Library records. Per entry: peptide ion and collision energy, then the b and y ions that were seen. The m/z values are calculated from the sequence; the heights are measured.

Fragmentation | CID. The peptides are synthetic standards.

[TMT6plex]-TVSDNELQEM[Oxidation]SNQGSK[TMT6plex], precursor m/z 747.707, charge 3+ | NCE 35
324.698 / 3 (y4 2+)
331.218 / 4 (b1)
376.276 / 56 (y1)
381.719 / 3 (y5 2+)
425.235 / 4 (y6 2+)
430.286 / 10 (b2)
463.308 / 29 (y2)
498.753 / 12 (y7 2+)
517.318 / 4 (b3)
520.329 / 100 (y3)
563.274 / 22 (y8 2+)
627.303 / 21 (y9 2+)
632.345 / 13 (b4)
648.388 / 26 (y4)
683.845 / 19 (y10 2+)
762.431 / 22 (y5)
805.388 / 9 (y12 2+)
849.463 / 32 (y6)
862.902 / 37 (y13 2+)
875.431 / 38 (b6)
906.418 / 6 (y14 2+)
955.952 / 12 (y15 2+)
988.515 / 59 (b7)
996.498 / 12 (y7)
1116.573 / 44 (b8)
1125.541 / 9 (y8)
1245.616 / 19 (b9)
1253.599 / 3 (y9)
1392.651 / 6 (b10)
1479.683 / 3 (b11)

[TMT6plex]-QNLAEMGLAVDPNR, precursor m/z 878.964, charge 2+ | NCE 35
358.229 / 4 (b1)
386.215 / 89 (y3)
472.272 / 6 (b2)
501.242 / 5 (y4)
585.356 / 9 (b3)
586.790 / 5 (y11 2+)
600.310 / 3 (y5)
656.393 / 7 (b4)
671.347 / 5 (y6)
700.354 / 7 (y13 2+)
784.431 / 2 (y7)
785.435 / 18 (b5)
841.453 / 10 (y8)
916.476 / 10 (b6)
972.493 / 9 (y9)
973.497 / 10 (b7)
1086.582 / 12 (b8)
1101.536 / 5 (y10)
1157.619 / 9 (b9)
1172.573 / 7 (y11)
1256.687 / 11 (b10)
1285.657 / 7 (y12)
1371.714 / 100 (b11)
1399.700 / 6 (y13)
1582.810 / 3 (b13)

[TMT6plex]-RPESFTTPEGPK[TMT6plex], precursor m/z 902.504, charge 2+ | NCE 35
376.276 / 17 (y1)
386.271 / 8 (b1)
473.328 / 33 (y2)
474.261 / 67 (b6 2+)
530.350 / 50 (y3)
612.367 / 17 (b3)
659.393 / 8 (y4)
661.346 / 17 (y10 2+)
756.445 / 33 (y5)
857.493 / 8 (y6)
1048.562 / 17 (b7)
1145.615 / 100 (b8)
1192.641 / 17 (y9)
1274.658 / 33 (b9)
1331.679 / 25 (b10)
1418.736 / 17 (y11)

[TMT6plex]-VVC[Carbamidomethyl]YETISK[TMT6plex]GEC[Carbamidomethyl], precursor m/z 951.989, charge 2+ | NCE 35
329.239 / 18 (b1)
428.307 / 15 (b2)
461.747 / 1 (y6 2+)
588.338 / 18 (b3)
658.324 / 11 (y9 2+)
722.370 / 15 (y4)
738.339 / 1 (y10 2+)
751.401 / 10 (b4)
769.936 / 45 (b9 2+)
798.447 / 19 (b10 2+)
809.402 / 51 (y5)
862.968 / 100 (b11 2+)
880.444 / 30 (b5)
922.487 / 17 (y6)
981.491 / 21 (b6)
1023.534 / 25 (y7)
1094.575 / 18 (b7)
1152.577 / 16 (y8)
1181.607 / 9 (b8)
1315.640 / 21 (y9)
1475.671 / 22 (y10)
1574.739 / 26 (y11)